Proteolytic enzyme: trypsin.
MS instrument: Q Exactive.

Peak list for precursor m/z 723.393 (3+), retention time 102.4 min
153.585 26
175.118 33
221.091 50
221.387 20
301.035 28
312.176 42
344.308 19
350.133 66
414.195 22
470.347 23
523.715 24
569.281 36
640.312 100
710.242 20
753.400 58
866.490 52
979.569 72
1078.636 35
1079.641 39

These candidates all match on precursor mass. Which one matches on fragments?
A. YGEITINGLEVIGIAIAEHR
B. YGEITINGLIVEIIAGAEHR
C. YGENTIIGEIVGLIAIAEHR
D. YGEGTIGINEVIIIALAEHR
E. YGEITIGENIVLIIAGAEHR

It's E: YGEITIGENIVLIIAGAEHR. b and y ions with a match: 7 for A, 8 for B, 6 for C, 4 for D and 10 for E.

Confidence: very strong, 99%
Explained peaks: y6 640.312, y9 979.569, b3 350.133, y7 753.400, y8 866.490, b2 221.091, y2 312.176, y10 13C 1079.641, y5 569.281, y10 1078.636, y1 175.118, internal-IGEN 414.195